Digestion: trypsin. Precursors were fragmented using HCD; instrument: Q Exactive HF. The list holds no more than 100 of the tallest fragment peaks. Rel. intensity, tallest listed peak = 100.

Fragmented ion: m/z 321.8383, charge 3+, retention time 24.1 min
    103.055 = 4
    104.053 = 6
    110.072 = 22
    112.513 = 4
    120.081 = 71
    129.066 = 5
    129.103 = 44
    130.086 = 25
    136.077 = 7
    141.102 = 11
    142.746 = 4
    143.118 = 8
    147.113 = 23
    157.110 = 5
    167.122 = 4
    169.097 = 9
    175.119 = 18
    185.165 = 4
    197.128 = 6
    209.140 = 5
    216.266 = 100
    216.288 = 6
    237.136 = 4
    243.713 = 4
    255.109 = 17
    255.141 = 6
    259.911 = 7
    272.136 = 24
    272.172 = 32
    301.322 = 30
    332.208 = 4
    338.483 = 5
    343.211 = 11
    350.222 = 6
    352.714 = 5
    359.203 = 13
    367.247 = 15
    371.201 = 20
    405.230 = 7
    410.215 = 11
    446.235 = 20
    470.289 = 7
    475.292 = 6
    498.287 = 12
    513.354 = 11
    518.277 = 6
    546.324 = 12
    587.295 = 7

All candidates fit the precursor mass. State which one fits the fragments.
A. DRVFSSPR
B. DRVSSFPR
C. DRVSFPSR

Candidate A. Matched b and y ions: 7 for A, 4 for B and 4 for C.

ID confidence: 99%
Identified fragments: [(175.119, "y1"), (272.172, "y2"), (359.203, "y3"), (446.235, "y4"), (272.136, "b2"), (371.201, "b3"), (518.277, "b4"), (157.110, "y1-H2O"), (255.141, "y2-NH3"), (255.109, "b2-NH3"), (587.295, "b5-H2O"), (343.211, "a3"), (120.081, "imm(F)")]